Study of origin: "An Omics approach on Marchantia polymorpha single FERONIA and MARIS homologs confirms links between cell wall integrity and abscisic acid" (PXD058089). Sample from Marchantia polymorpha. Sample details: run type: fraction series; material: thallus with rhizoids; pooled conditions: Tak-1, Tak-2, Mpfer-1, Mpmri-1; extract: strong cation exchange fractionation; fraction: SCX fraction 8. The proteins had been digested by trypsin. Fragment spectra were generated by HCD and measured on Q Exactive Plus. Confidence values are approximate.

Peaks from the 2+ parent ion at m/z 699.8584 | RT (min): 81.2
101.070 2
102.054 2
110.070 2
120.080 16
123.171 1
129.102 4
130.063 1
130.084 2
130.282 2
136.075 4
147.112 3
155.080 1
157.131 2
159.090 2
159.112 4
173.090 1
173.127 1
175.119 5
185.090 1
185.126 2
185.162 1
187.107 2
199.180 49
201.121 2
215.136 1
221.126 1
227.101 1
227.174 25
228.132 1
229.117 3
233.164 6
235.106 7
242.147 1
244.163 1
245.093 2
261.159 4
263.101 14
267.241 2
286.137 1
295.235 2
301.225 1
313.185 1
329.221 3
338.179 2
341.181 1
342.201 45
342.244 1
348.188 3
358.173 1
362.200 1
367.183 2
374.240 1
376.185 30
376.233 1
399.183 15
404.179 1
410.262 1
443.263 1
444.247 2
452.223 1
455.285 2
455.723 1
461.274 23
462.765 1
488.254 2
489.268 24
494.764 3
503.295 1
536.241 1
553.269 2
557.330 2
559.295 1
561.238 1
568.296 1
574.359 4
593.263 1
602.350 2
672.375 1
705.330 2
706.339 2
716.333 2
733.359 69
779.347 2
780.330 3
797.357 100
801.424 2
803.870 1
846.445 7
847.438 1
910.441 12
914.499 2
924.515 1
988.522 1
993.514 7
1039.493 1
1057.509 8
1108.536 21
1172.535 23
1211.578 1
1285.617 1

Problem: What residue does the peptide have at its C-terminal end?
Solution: R = arginine.

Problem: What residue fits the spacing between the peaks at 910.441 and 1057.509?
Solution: The gap equals 147.068 and corresponds to phenylalanine (F), which has a residue mass of 147.068.

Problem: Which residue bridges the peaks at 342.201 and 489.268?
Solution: Gap 147.067: phenylalanine (F), residue mass 147.068.

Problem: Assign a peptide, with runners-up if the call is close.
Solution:
#1 LIDFIPM[+15.9949]TNYR (99%)

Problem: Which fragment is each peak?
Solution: 120.080 = imm(F), 136.075 = imm(Y), 175.119 = y1, 199.180 = a2, 201.121 = internal ID-CO, 227.174 = b2, 229.117 = internal ID, 233.164 = internal FI-CO, 235.106 = internal DF-CO, 245.093 = internal PM[+15.9949], 261.159 = internal FI, 263.101 = internal DF, 338.179 = y2, 342.201 = b3, 367.183 = y6-CH4SO++, 376.185 = internal IDF, 399.183 = y6++, 452.223 = y3, 455.723 = y7++, 461.274 = a4, 489.268 = b4, 536.241 = y4-NH3, 553.269 = y4, 574.359 = a5, 602.350 = b5, 733.359 = y6-CH4SO, 779.347 = y6-H2O, 780.330 = y6-NH3, 797.357 = y6, 846.445 = b7, 910.441 = y7, 993.514 = y8-CH4SO, 1039.493 = y8-H2O, 1057.509 = y8, 1108.536 = y9-CH4SO, 1172.535 = y9, 1285.617 = y10

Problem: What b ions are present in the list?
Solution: b2, b3, b4, b5 and b7.

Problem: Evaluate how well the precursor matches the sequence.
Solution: Referenced to the computed m/z of 699.8579, the error is +0.7 ppm.

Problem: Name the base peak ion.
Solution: m/z 797.357 is assigned as y6, that is, the last 6 residues (PMTNYR), charge 1+.